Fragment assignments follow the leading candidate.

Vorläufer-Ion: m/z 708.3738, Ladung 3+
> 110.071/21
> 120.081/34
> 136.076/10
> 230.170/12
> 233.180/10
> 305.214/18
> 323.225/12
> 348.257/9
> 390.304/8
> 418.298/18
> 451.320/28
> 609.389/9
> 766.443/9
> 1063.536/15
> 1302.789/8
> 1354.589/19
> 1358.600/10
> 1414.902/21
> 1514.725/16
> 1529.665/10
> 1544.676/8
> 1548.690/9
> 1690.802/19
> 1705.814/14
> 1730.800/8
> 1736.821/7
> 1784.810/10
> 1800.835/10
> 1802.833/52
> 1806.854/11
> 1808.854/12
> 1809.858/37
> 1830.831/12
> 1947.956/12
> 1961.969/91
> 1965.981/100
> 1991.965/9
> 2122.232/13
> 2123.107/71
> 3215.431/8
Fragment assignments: y(1) +K[TMTpro] (451.32), y(3) +AS (609.39), y(7) (1063.54), y(12) (1705.81), b(1) +[TMTpro]-I (418.30), b(4) +YAN (766.44), b(10) (1514.73), a(1) (390.30), precursor (2123.11), imm. F (120.08), imm. Y (136.08), tag ion (305.21)
Sequence: [TMTpro]-IYANFFPYGDASK[TMTpro] plus a sodium ion in place of a proton (+21.982 Da), site not determined (possible)

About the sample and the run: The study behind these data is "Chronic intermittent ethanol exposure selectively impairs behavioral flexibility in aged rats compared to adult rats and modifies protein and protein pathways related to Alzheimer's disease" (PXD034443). The sample analysed here came from Rattus norvegicus. Sample details: material: hippocampus; time: aged (70 weeks old at start); tmt mix: ethanol gavage and water gavage rats; fraction: 18. Proteins were cut into peptides with trypsin. Instrument of acquisition: Q Exactive HF.